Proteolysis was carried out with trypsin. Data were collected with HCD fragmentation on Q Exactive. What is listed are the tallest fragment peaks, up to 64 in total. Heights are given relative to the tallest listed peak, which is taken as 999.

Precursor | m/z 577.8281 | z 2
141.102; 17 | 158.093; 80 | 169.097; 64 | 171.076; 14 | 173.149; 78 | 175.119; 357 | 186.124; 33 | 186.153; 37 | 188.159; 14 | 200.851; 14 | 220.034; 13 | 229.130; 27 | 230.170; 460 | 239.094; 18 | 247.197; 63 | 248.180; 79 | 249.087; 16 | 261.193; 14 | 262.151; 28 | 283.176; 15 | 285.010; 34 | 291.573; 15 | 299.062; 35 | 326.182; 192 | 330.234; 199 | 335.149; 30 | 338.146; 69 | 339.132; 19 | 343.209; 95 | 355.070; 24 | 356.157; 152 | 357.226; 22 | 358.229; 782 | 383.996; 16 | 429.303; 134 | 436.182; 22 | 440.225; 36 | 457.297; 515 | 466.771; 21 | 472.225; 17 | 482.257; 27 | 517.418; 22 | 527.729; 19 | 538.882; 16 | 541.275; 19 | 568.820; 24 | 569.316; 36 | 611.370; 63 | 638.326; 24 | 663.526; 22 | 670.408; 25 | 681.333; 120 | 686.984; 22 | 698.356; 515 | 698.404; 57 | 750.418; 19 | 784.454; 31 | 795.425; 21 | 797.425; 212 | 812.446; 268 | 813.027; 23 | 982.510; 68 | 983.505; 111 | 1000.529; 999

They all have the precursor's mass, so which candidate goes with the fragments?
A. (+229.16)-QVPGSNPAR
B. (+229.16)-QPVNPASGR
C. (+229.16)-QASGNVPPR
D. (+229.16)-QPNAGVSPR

Answer: A

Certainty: secure
Explained peaks: b1+ (358.229) | b2+ (457.297) | y7+ (698.356) | intact tag (230.170) | y1+ (175.119) | b6+ (812.446) | y8+ (797.425) | a1+ (330.234) | y3-NH3+ (326.182) | int PGSN (356.157) | a2+ (429.303) | y7-NH3+ (681.333) | y3+ (343.209) | y1-NH3+ (158.093) | int PA (169.097) | b4+ (611.370) | b5+ (698.404) | p-NH3++ (569.316) | y4-NH3+ (440.225) | a6+ (784.454) | y4++ (229.130) | a5+ (670.408) | p-H2O++ (568.820) | b6-NH3+ (795.425) | int PA-CO (141.102)